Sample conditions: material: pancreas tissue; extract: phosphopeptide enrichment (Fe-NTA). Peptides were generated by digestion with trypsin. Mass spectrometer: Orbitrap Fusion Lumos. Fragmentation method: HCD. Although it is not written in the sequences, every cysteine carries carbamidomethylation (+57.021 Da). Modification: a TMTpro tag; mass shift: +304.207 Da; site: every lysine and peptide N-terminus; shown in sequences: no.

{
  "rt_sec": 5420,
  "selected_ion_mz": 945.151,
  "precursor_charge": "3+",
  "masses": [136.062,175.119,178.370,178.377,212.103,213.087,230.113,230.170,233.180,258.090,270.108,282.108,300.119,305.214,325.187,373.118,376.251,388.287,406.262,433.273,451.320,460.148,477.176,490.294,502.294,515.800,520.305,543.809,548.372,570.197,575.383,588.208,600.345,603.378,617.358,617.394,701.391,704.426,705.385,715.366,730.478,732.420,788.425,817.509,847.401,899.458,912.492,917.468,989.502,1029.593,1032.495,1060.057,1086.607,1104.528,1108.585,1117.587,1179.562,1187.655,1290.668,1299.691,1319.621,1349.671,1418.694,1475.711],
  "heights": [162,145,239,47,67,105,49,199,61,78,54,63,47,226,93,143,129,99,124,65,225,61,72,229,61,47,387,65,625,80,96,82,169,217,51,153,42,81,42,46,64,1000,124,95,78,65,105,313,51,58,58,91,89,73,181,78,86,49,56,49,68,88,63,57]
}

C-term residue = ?
Arginine (R).

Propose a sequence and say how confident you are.
TNPPGGKGS(ph)GIFDESTPVQTR
Reliability: very strong, 99%

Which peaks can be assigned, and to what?
y1 (175.119) | y5 (600.345) | y6 (701.391) | y7 (788.425) | y8 (917.468) | y9 (1032.495) | y10 (1179.562) | y12 (1349.671) | b1 (406.262) | b2 (520.305) | b3 (617.358) | y8-H2O (899.458) | y13-H3PO4 (1418.694) | y14-H3PO4 (1475.711) | y18-H3PO4++ (1060.057) | y19-H3PO4++ (1108.585) | b2-H2O (502.294) | precursor-H3PO4+++ (912.492) | PGG internal (212.103) | PVQ internal (325.187) | tag ion (305.214)

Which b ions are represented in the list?
b1, b2 and b3.

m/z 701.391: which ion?
The ion at m/z 701.391 is y6, corresponding to the last 6 residues (TPVQTR), charge 1+.

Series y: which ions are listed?
y1, y5, y6, y7, y8, y9, y10 and y12.